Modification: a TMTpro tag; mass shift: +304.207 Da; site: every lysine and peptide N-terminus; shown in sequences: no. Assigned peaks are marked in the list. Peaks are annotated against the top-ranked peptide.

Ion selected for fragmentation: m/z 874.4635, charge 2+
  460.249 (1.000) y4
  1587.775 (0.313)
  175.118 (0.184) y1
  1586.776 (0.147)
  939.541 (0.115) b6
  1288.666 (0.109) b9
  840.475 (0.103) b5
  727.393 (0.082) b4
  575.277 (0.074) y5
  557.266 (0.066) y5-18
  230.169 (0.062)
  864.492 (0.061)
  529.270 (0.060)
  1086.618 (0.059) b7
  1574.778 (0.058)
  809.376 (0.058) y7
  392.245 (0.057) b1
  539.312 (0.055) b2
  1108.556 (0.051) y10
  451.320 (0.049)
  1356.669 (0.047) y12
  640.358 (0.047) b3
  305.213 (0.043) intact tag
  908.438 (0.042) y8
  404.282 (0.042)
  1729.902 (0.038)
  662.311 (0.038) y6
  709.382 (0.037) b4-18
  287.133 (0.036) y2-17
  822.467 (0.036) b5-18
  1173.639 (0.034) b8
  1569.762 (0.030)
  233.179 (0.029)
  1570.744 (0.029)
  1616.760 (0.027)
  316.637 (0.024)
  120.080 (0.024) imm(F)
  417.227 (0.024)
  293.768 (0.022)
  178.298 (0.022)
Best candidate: SFTSLVFSN(+0.98)GVER
Confidence: 99%
Other possibilities: none close
Modified residues: deamidation on N9
Formula: C72[13C]7H123N17[15N]2O25
Precursor mass error: +0.7 ppm
Intensity explained: 70%
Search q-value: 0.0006
Protein match: Titin (Ttn, A2ASS6)

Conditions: Biological source: Mus musculus. Recorded for this sample: strain: C57BL/6J; genotype: wild type; mixed in run: ages 6, 15, 24 and 30 months. The digestion used trypsin. MS instrument: Orbitrap Fusion Lumos.